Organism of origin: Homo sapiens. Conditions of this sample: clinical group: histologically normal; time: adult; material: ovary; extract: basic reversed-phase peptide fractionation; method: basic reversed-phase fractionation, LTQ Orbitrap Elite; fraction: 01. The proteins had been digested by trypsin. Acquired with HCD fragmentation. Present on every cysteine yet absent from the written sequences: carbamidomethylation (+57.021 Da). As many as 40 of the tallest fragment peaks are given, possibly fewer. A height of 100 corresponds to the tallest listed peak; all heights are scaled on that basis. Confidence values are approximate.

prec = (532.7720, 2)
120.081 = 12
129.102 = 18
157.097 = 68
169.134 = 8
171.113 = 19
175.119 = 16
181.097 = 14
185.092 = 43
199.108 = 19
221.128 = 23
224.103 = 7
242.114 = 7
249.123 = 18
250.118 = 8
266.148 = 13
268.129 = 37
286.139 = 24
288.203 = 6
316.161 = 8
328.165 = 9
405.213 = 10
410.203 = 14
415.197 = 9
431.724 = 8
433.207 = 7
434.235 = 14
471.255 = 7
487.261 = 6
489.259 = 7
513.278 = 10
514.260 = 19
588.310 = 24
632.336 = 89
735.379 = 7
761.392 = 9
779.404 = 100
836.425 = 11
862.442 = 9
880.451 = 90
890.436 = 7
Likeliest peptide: SPTFTPTTGR
Confidence in the match: confident
Other candidates: none
Calculated mass: 1063.5298 Da; Intensity explained: 83%; Backbone bonds with an ion: 7 of 9; Stretches of unproven order: T7-G9
Interpreted peaks:
- y7, 779.404
- y8, 880.451
- y6, 632.336
- a2, 157.097
- b2, 185.092
- b3-H2O, 268.129
- b3, 286.139
- internal-TF-CO, 221.128
- internal-PT, 199.108
- internal-PT-CO, 171.113
- y5-NH3, 514.260
- internal-TF, 249.123
- y1, 175.119
- y4, 434.235
- internal-PT-H2O, 181.097
- y5++, 266.148
- imm(F), 120.081
- a4, 405.213
- y5-H2O, 513.278
- y7-H2O, 761.392
- b4-H2O, 415.197
- y8-H2O, 862.442
- y3-NH3, 316.161
- y8-H2O++, 431.724
- y9++, 489.259
- b4, 433.207